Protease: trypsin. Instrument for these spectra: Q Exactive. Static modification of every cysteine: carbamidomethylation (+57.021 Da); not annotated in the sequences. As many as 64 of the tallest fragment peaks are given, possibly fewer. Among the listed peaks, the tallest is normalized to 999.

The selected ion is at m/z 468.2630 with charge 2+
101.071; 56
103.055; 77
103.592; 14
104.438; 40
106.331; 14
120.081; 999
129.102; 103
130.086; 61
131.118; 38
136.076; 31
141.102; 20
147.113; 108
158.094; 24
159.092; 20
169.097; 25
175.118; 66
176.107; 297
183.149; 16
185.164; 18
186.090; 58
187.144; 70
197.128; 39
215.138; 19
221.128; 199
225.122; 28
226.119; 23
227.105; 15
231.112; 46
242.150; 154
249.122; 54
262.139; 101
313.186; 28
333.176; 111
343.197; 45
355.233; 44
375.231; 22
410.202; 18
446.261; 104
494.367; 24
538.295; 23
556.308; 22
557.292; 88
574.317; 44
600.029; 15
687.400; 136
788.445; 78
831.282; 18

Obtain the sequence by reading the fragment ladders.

For precursor m/z 468.2630 and charge 2+: neutral mass 934.511 Da.

y-ion series, C-terminus onward, starting at 19.018 (water plus a proton):
y1 147.113: +128.095 = K
y2 262.139: +115.026 = D
y3 333.176: +71.037 = A
y4 446.261: +113.085 = L/I
y5 574.317: +128.056 = Q
y6 687.400: +113.083 = L/I
y7 788.445: +101.045 = T
From the final y ion to the full peptide (MH+): 147.07 = F

Calculated mass 934.512 Da; matched peptide FTLQLADK. Caveat: nothing in these steps tells L from I.

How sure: firm
Matched peaks:
101.071	immonium Q
120.081	immonium F
129.102	y1-H2O
130.086	y1-NH3
147.113	y1
187.144	internal TL-CO
197.128	internal TL-H2O
215.138	internal TL
221.128	a2
231.112	b2-H2O
242.150	internal LQ
249.122	b2
262.139	y2
313.186	internal QLA
333.176	y3
343.197	internal TLQ
355.233	internal LQL
446.261	y4
556.308	y5-H2O
557.292	y5-NH3
574.317	y5
687.400	y6
788.445	y7